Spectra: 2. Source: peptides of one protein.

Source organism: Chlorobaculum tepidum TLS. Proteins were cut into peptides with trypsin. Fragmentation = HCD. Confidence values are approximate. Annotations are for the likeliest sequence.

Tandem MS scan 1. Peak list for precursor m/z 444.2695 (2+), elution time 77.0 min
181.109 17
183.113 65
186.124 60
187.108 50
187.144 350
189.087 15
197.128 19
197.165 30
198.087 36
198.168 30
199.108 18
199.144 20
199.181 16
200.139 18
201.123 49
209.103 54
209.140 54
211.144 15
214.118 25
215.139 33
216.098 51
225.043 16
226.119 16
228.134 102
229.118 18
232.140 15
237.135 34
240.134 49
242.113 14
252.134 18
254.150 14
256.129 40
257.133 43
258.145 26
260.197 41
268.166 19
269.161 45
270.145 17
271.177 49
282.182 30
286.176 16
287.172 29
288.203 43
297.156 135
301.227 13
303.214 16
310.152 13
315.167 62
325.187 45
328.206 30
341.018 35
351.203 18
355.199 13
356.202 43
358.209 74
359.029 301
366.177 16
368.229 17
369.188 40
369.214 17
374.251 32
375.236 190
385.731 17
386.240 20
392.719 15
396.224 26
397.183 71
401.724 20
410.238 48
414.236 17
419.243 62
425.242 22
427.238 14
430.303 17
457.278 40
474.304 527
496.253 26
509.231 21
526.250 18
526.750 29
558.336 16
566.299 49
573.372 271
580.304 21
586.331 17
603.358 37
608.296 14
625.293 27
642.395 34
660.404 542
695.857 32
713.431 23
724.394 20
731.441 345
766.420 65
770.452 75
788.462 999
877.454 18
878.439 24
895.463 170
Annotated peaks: 288.203 [y2]; 375.236 [y3]; 474.304 [y4]; 573.372 [y5]; 660.404 [y6]; 731.441 [y7]; 788.462 [y8]; 228.134 [b3]; 315.167 [b4]; 414.236 [b5]; 271.177 [y2-NH3]; 358.209 [y3-NH3]; 457.278 [y4-NH3]; 642.395 [y6-H2O]; 770.452 [y8-H2O]; 385.731 [y8-H2O^2]; 297.156 [b4-H2O]; 396.224 [b5-H2O]; 200.139 [a3]; 287.172 [a4]; 386.240 [a5]; 183.113 [int. SL-H2O]; 187.108 [int. SV]; 198.087 [int. GAS-H2O]; 199.144 [int. VV]; 201.123 [int. SL]; 216.098 [int. GAS]; 240.134 [int. ASV-H2O]; 258.145 [int. ASV]; 268.166 [int. SVV-H2O]; 286.176 [int. SVV]
Assignment: VGASVVSLR
Confidence: 0.99

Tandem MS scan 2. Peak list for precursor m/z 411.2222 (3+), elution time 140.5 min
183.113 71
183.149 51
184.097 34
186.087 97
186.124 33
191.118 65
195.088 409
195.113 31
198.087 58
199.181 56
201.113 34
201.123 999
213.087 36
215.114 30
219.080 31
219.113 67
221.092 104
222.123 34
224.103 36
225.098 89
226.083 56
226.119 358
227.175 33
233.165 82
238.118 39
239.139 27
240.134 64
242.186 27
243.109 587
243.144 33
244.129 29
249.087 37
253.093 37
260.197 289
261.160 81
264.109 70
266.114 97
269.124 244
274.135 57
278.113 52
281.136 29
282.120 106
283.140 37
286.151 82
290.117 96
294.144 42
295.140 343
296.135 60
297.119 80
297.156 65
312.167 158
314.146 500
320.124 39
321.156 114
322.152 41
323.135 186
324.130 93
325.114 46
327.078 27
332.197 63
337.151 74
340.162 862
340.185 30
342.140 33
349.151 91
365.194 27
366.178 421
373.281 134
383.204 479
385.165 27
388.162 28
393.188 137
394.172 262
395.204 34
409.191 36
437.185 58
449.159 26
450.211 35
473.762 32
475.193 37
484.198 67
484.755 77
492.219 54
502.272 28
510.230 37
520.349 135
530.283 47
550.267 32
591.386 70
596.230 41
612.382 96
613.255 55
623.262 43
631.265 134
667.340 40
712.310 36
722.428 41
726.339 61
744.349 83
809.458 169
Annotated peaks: 260.197 [y2]; 373.281 [y3]; 520.349 [y4]; 591.386 [y5]; 722.428 [y6]; 809.458 [y7]; 473.762 [y8^2]; 502.272 [y9^2]; 510.230 [b5]; 712.310 [b7]; 242.186 [y2-H2O]; 492.219 [b5-H2O]; 623.262 [b6-H2O]; 201.123 [a2]
Assignment: DLGHSMAFLLK
Confidence: 0.99

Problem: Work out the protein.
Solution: NADPH-dependent FMN reductase-like domain-containing protein (CT1300, Q8KCW0).

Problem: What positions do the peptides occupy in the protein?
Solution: VGASVVSLR (118-126), DLGHSMAFLLK (178-188).

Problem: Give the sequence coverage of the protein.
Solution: The protein has 192 residues and they cover 20 of them (10%).